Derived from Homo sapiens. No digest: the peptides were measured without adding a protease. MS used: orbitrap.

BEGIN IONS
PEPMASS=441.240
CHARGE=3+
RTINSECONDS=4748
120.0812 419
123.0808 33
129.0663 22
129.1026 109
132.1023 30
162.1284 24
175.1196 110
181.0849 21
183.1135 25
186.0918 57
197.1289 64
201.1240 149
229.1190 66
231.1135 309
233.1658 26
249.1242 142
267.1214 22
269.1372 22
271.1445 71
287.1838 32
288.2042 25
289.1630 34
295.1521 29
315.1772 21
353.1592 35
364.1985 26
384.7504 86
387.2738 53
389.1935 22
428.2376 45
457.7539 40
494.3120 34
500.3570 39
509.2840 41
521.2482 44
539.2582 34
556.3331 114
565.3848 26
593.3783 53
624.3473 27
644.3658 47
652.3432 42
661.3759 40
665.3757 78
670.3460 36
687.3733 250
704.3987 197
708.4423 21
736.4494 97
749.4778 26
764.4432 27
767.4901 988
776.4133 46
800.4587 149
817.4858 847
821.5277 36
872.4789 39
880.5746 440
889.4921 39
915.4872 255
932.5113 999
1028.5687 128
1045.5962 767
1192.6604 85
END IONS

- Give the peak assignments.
  y1 (175.1196), y2 (289.1630), y4^2 (287.1838), y5 (704.3987), y6 (817.4858), y7 (932.5113), y8 (1045.5962), y9 (1192.6604), y3-NH3 (428.2376), y4-NH3 (556.3331), y5-NH3 (687.3733), y6-NH3 (800.4587), y7-NH3 (915.4872), y7-H2O^2 (457.7539), y8-NH3 (1028.5687), a2 (249.1242), LD-CO internal (201.1240), LD internal (229.1190), imm. F (120.0812)

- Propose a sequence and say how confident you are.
    EFLDIMKRNR: 99%

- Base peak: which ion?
  The ion observed at m/z 932.5113 is y7. It represents the last 7 residues (DIMKRNR), charge 1+.